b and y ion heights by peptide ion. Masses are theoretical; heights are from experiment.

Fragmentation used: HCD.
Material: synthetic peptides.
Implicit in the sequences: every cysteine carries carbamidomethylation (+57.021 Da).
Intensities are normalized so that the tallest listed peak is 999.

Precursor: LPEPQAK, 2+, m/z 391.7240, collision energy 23
<peaks>
mz=147.113 int=17 = y1;
mz=211.144 int=48 = b2;
mz=218.150 int=7 = y2;
mz=335.182 int=999 = y6²⁺;
mz=340.187 int=24 = b3;
mz=443.261 int=123 = y4;
mz=572.304 int=93 = y5;
mz=636.335 int=8 = b6;
mz=669.357 int=221 = y6
</peaks>

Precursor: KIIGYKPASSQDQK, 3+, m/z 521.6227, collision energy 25
<peaks>
mz=147.113 int=33 = y1;
mz=242.186 int=76 = b2;
mz=275.171 int=209 = y2;
mz=346.664 int=3 = y6²⁺;
mz=352.229 int=8 = b6²⁺;
mz=355.270 int=39 = b3;
mz=390.198 int=7 = y3;
mz=400.755 int=18 = b7²⁺;
mz=412.292 int=8 = b4;
mz=430.709 int=271 = y8²⁺;
mz=436.274 int=28 = b8²⁺;
mz=479.790 int=5 = b9²⁺;
mz=494.757 int=34 = y9²⁺;
mz=518.257 int=9 = y4;
mz=523.306 int=4 = b10²⁺;
mz=575.355 int=94 = b5;
mz=576.288 int=19 = y10²⁺;
mz=587.335 int=10 = b11²⁺;
mz=604.799 int=220 = y11²⁺;
mz=605.289 int=126 = y5;
mz=644.848 int=476 = b12²⁺;
mz=661.341 int=999 = y12²⁺;
mz=692.321 int=70 = y6;
mz=703.450 int=95 = b6;
mz=708.878 int=35 = b13²⁺;
mz=717.883 int=549 = y13²⁺;
mz=763.358 int=40 = y7;
mz=860.411 int=199 = y8;
mz=988.506 int=9 = y9;
mz=1208.591 int=8 = y11
</peaks>

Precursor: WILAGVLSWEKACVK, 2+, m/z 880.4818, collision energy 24
<peaks>
mz=147.113 int=392 = y1;
mz=300.171 int=407 = b2;
mz=413.255 int=365 = b3;
mz=640.382 int=236 = b6;
mz=674.358 int=202 = y12²⁺;
mz=730.900 int=999 = y13²⁺;
mz=920.466 int=185 = y7;
mz=1007.498 int=394 = y8;
mz=1120.582 int=392 = y9;
mz=1276.672 int=320 = y11;
mz=1347.709 int=420 = y12;
mz=1460.793 int=429 = y13
</peaks>

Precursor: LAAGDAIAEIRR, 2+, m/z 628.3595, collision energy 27
<peaks>
mz=175.119 int=428 = y1;
mz=185.128 int=171 = b2;
mz=256.166 int=68 = b3;
mz=414.756 int=999 = y7²⁺;
mz=428.214 int=89 = b5;
mz=444.304 int=150 = y3;
mz=536.299 int=226 = y10²⁺;
mz=571.817 int=137 = y11²⁺;
mz=644.384 int=130 = y5;
mz=812.415 int=81 = b9;
mz=1081.600 int=182 = b11
</peaks>

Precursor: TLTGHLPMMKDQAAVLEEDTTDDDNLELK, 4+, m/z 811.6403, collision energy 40
<peaks>
mz=147.113 int=999 = y1;
mz=215.139 int=822 = b2;
mz=260.197 int=469 = y2;
mz=389.239 int=273 = y3;
mz=502.324 int=147 = y4;
mz=510.267 int=499 = b5;
mz=616.366 int=300 = y5;
mz=623.351 int=846 = b6;
mz=677.336 int=175 = b12²⁺;
mz=731.393 int=216 = y6;
mz=748.373 int=260 = b14²⁺;
mz=797.908 int=203 = b15²⁺;
mz=846.420 int=270 = y7;
mz=851.444 int=209 = b8;
mz=961.447 int=295 = y8;
mz=982.485 int=443 = b9;
mz=983.492 int=202 = b18²⁺;
mz=1062.495 int=258 = y9;
mz=1110.580 int=168 = b10
</peaks>

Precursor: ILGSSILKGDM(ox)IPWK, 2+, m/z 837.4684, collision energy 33
<peaks>
mz=147.113 int=102 = y1;
mz=227.175 int=214 = b2;
mz=284.197 int=83 = b3;
mz=333.192 int=176 = y2;
mz=371.229 int=38 = b4;
mz=430.245 int=999 = y3;
mz=458.261 int=167 = b5;
mz=495.758 int=25 = y8²⁺;
mz=552.299 int=26 = y9²⁺;
mz=566.308 int=16 = b11²⁺;
mz=571.345 int=116 = b6;
mz=608.842 int=26 = y10²⁺;
mz=652.358 int=38 = y11²⁺;
mz=684.429 int=40 = b7;
mz=690.364 int=93 = y5;
mz=695.874 int=33 = y12²⁺;
mz=724.384 int=186 = y13²⁺;
mz=780.926 int=121 = y14²⁺;
mz=812.524 int=27 = b8;
mz=862.413 int=265 = y7;
mz=869.545 int=21 = b9;
mz=984.572 int=68 = b10;
mz=990.508 int=217 = y8;
mz=1103.592 int=194 = y9;
mz=1131.608 int=88 = b11;
mz=1216.676 int=73 = y10;
mz=1244.692 int=79 = b12;
mz=1303.708 int=37 = y11;
mz=1390.740 int=14 = y12;
mz=1447.761 int=75 = y13
</peaks>

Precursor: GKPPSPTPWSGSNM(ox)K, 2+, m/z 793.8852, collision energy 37
<peaks>
mz=147.113 int=245 = y1;
mz=186.124 int=370 = b2;
mz=283.176 int=182 = b3;
mz=294.148 int=274 = y2;
mz=408.191 int=64 = y3;
mz=461.708 int=129 = y8²⁺;
mz=495.223 int=66 = y4;
mz=552.245 int=193 = y5;
mz=560.758 int=94 = y10²⁺;
mz=639.277 int=270 = y6;
mz=647.315 int=94 = b13²⁺;
mz=652.801 int=158 = y12²⁺;
mz=701.327 int=999 = y13²⁺;
mz=922.409 int=592 = y8;
mz=1023.456 int=77 = y9;
mz=1120.509 int=221 = y10;
mz=1207.541 int=130 = y11;
mz=1304.594 int=176 = y12;
mz=1401.647 int=99 = y13
</peaks>

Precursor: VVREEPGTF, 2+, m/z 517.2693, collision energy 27
<peaks>
mz=166.086 int=999 = y1;
mz=199.144 int=70 = b2;
mz=267.134 int=327 = y2;
mz=307.169 int=26 = b5²⁺;
mz=324.155 int=17 = y3;
mz=355.245 int=44 = b3;
mz=355.695 int=68 = b6²⁺;
mz=384.206 int=81 = b7²⁺;
mz=421.208 int=343 = y4;
mz=434.730 int=632 = b8²⁺;
mz=484.288 int=51 = b4;
mz=550.251 int=3 = y5;
mz=613.330 int=987 = b5;
mz=710.383 int=51 = b6;
mz=767.405 int=575 = b7;
mz=835.394 int=142 = y7;
mz=868.452 int=754 = b8;
mz=934.463 int=35 = y8
</peaks>